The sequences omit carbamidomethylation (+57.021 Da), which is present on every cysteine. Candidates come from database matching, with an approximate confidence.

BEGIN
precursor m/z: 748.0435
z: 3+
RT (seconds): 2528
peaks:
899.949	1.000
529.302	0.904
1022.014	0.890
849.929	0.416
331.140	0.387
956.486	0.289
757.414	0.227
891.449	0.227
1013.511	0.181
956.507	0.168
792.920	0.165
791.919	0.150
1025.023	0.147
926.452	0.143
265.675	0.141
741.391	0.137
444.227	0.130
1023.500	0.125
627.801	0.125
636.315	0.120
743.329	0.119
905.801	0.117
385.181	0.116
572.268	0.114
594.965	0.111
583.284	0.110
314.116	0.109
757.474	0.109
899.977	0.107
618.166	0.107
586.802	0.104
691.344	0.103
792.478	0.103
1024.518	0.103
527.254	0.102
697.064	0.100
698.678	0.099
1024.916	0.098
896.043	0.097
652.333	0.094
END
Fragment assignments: b3-NH3 = 314.116 | b3 = 331.140 | b4 = 444.227 | b5-H2O = 527.254 | y4 = 529.302 | y11++ = 636.315 | y13++ = 741.391 | b7-H2O = 743.329 | y6 = 757.414 | y14++ = 791.919 | y16-NH3++ = 891.449 | y16++ = 899.949 | y17++ = 956.507 | y18-NH3++ = 1013.511 | y18++ = 1022.014 | y9-H2O = 1024.518
Peptide call: AQMITDTPITQEGVLDPERK
Estimated probability: 90%
Backbone bonds with an ion: 8 of 19; Residues the ladder does not order: A1-Q2, T5-D6, P8-I9, T10-V14, L15-D16, P17-K20

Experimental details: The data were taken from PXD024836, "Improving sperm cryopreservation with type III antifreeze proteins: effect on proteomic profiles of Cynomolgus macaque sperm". Sample details: organism: Macaca fascicularis; material: sperm. Protein digestion was performed with trypsin. Run on timsTOF Pro.